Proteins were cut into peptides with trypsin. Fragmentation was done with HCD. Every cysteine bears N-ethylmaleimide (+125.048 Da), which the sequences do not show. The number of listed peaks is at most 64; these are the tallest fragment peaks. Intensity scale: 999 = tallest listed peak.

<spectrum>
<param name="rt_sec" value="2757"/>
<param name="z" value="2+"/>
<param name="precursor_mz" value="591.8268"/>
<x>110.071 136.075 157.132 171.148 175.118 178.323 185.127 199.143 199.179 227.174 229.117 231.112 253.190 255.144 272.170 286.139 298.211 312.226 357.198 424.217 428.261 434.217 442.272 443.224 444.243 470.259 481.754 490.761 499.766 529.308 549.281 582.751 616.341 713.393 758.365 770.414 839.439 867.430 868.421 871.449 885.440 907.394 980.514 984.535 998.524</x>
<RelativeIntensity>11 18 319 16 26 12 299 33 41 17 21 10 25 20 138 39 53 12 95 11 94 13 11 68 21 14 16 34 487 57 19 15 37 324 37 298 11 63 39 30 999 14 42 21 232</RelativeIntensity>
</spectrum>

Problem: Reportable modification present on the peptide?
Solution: Nope.

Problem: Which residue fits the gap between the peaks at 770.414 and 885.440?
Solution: It works out to 115.026, which fits aspartate (D) (residue mass 115.027).

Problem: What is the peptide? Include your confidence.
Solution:
1. ALIDGPSTGVPR [99%]

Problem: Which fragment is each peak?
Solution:
mz,ion
157.13,a2
175.12,y1
185.13,b2
199.18,int. LI-CO
227.17,int. LI
229.12,int. ID
255.14,y2-NH3
272.17,y2
286.14,int. IDG
298.21,b3
357.20,y7 2+
428.26,y4
434.22,y9-H2O 2+
443.22,y9 2+
470.26,b5
490.76,y10-H2O 2+
499.77,y10 2+
529.31,y5
616.34,y6
713.39,y7
770.41,y8
867.43,y9-H2O
868.42,y9-NH3
885.44,y9
980.51,y10-H2O
998.52,y10

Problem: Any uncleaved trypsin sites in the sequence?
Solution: No missed cleavages.